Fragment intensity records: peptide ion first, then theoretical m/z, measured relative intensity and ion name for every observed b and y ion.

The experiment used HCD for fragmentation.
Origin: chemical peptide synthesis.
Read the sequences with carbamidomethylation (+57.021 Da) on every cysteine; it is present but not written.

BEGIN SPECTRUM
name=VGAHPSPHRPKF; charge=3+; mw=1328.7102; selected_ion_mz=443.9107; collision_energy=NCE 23
m/z;relative abundance;ion
157.097;0.12;b2
166.086;0.08;y1
228.134;0.04;b3
275.143;0.02;b6²⁺
294.181;0.01;y2
323.669;0.01;b7²⁺
342.701;0.01;y5²⁺
365.193;0.18;b4
391.227;0.19;y6²⁺
391.234;0.19;y3
434.743;0.04;y7²⁺
462.246;0.01;b5
470.249;0.06;b9²⁺
483.269;0.62;y8²⁺
518.775;0.01;b10²⁺
547.335;0.04;y4
549.278;0.03;b6
551.799;0.21;y9²⁺
582.823;0.17;b11²⁺
587.317;0.13;y10²⁺
615.828;1.00;y11²⁺
646.331;0.01;b7
684.394;0.03;y5
781.447;0.07;y6
868.479;0.02;y7
965.532;0.12;y8
END SPECTRUM

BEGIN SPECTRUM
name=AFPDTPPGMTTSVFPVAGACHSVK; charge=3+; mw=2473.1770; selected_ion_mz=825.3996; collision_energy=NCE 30
m/z;relative abundance;ion
147.113;0.06;y1
219.113;0.13;b2
246.181;0.02;y2
316.166;0.02;b3
333.213;0.05;y3
379.684;0.04;y7²⁺
415.203;0.06;y8²⁺
464.737;0.02;y9²⁺
470.272;0.08;y4
513.263;0.77;y10²⁺
532.240;0.09;b5
586.798;0.22;y11²⁺
629.293;0.02;b6
630.303;0.08;y5
701.340;0.05;y6
758.361;0.41;y7
780.896;0.03;y15²⁺
829.398;0.48;y8
923.453;0.18;y18²⁺
928.467;0.16;y9
971.979;1.00;y19²⁺
1022.503;0.06;y20²⁺
1025.520;1.00;y10
1128.543;0.11;y22²⁺
1172.588;0.27;y11
1271.656;0.04;y12
1302.604;0.02;b13
1358.688;0.05;y13
1459.736;0.03;y14
1560.784;0.02;y15
END SPECTRUM

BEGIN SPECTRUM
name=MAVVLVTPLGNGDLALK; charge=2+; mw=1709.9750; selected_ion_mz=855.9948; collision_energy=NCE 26
m/z;relative abundance;ion
147.113;0.03;y1
203.085;0.08;b2
260.197;0.03;y2
302.153;0.25;b3
331.234;0.02;y3
401.222;0.23;b4
444.318;0.02;y4
499.287;0.03;y10²⁺
514.306;0.42;b5
549.811;0.03;y11²⁺
613.374;0.23;b6
616.366;0.04;y6
655.888;0.01;y13²⁺
705.422;0.02;y14²⁺
714.422;0.17;b7
730.409;0.03;y7
787.431;0.06;y8
900.515;0.03;y9
997.568;1.00;y10
1098.615;0.86;y11
1197.684;0.45;y12
1310.768;0.28;y13
1409.836;0.08;y14
1564.877;0.01;b16
END SPECTRUM

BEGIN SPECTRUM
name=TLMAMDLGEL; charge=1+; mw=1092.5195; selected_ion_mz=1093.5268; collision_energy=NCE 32
m/z;relative abundance;ion
215.139;1.00;b2
346.180;0.64;b3
417.217;0.46;b4
663.284;0.20;b6
END SPECTRUM

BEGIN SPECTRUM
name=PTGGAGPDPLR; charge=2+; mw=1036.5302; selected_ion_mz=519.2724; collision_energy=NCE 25
m/z;relative abundance;ion
175.119;0.09;y1
199.108;0.46;b2
256.129;0.07;b3
299.171;0.01;y5²⁺
313.151;0.11;b4
327.682;0.01;y6²⁺
363.201;0.01;y7²⁺
384.188;0.27;b5
385.256;0.83;y3
391.711;0.01;y8²⁺
420.222;0.04;y9²⁺
441.209;0.08;b6
470.746;0.13;y10²⁺
597.336;0.25;y5
653.289;0.45;b8
654.357;0.49;y6
725.394;0.13;y7
782.416;0.14;y8
839.437;1.00;y9
863.426;0.03;b10
940.485;0.47;y10
END SPECTRUM

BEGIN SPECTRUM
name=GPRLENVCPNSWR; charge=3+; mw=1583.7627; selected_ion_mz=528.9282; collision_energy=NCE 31
m/z;relative abundance;ion
175.119;0.03;y1
277.158;0.01;b5²⁺
311.183;0.01;b3
330.167;0.13;y5²⁺
334.180;0.03;b6²⁺
361.198;0.11;y2
383.714;0.09;b7²⁺
410.182;0.05;y6²⁺
424.267;0.01;b4
448.230;0.05;y3
463.729;0.01;b8²⁺
553.309;0.05;b5
562.273;0.06;y4
659.326;1.00;y5
667.352;0.26;b6
766.421;0.29;b7
819.357;0.15;y6
918.425;0.01;y7
926.451;0.04;b8
END SPECTRUM